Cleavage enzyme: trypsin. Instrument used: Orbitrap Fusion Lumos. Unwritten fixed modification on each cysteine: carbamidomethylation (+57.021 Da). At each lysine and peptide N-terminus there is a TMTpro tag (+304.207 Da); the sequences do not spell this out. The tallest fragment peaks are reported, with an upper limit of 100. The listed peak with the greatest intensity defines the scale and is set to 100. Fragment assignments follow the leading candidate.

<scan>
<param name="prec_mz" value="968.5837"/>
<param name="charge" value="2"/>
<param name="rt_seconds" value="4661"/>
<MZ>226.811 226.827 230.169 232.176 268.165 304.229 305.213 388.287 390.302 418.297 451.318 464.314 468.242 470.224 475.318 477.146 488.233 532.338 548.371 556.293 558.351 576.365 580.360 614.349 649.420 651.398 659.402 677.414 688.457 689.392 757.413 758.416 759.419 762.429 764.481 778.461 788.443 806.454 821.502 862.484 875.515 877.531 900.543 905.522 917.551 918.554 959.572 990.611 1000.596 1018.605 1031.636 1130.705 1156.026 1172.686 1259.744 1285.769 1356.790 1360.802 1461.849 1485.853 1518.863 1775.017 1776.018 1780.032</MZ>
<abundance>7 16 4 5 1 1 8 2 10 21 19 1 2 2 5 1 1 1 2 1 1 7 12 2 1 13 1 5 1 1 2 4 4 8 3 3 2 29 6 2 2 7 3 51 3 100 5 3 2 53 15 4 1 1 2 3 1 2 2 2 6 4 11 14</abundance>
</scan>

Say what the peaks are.
| m/z | ion |
|---|---|
| 918.55 | y_6 |
| 1018.61 | b_7 |
| 905.52 | b_6 |
| 806.45 | b_5 |
| 418.30 | b_1 |
| 451.32 | y_1 |
| 1031.64 | y_7 |
| 651.40 | y_3 |
| 580.36 | y_2 |
| 390.30 | a_1 |
| 305.21 | tag ion |
| 877.53 | a_6 |
| 576.37 | b_3 |
| 1518.86 | y_12 |
| 821.50 | y_5 |
| 677.41 | b_4 |
| 959.57 | precursor-H2O++ |
| 475.32 | b_2 |
| 1130.71 | y_8 |
| 764.48 | y_4 |
| 990.61 | a_7 |
| 900.54 | y_6-H2O |
| 778.46 | a_5 |
| 1285.77 | b_10 |
| 548.37 | a_3 |
| 788.44 | b_5-H2O |
| 468.24 | internal PGLAE |
| 1000.60 | b_7-H2O |
| 1360.80 | y_10 |
| 1259.74 | y_9 |
| 1485.85 | b_12 |
| 1461.85 | y_11 |
| 649.42 | a_4 |
| 1172.69 | b_9 |
| 659.40 | b_4-H2O |
| 1356.79 | b_11 |
| 558.35 | b_3-H2O |
| 268.17 | internal IPG |

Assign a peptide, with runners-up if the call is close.
1) IGTTEVIPGLAEK (confidence 0.99)